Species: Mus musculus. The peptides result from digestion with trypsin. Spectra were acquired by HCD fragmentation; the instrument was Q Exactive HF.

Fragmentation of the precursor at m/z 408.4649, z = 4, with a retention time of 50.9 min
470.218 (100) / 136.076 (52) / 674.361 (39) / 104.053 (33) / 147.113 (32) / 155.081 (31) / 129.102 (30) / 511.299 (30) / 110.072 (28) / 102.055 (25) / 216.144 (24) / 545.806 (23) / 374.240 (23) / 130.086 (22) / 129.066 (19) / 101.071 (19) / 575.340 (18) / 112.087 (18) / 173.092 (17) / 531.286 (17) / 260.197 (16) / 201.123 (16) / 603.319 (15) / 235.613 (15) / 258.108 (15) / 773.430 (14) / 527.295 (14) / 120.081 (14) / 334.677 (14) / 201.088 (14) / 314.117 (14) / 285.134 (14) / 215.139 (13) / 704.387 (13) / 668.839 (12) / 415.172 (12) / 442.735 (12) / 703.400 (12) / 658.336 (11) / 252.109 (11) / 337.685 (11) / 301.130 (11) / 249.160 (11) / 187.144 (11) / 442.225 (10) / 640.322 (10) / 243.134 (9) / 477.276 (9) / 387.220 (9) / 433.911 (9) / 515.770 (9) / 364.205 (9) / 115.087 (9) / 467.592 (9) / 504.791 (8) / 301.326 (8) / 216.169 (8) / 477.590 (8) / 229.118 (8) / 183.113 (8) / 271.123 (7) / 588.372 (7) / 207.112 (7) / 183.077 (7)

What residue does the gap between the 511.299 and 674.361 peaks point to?
The two peaks differ by 163.062; this matches tyrosine (Y), residue mass 163.063.

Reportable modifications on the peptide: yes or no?
No reportable modification.

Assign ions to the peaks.
internal GA-CO 101.071, a1 102.055, imm. M 104.053, imm. H 110.072, imm. R-NH3 112.087, internal GA 129.066, y1-H2O 129.102, y1-NH3 130.086, imm. Y 136.076, y1 147.113, a2 173.092, b2-H2O 183.077, b2 201.088, internal EV-CO 201.123, internal EV 229.118, b4-H2O++ 235.613, internal HN 252.109, internal GAE 258.108, y2 260.197, internal YH 301.130, b3-H2O 314.117, y5++ 337.685, y3 374.240, y6++ 387.220, internal YHN 415.172, y11+++ 433.911, y7-H2O++ 442.735, b4-H2O 470.218, y12+++ 477.590, y4 511.299, y9++ 515.770, b6-H2O 640.322, b6 658.336, y5 674.361, y6 773.430

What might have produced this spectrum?
EAMRIGAEVYHNLK (prob. 99%)

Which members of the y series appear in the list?
y1, y2, y3, y4, y5, y6, y9, y11 and y12.

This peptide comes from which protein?
Alpha-enolase (Eno1, P17182), residues 180 to 193; it is shared, with other genes numbering 1.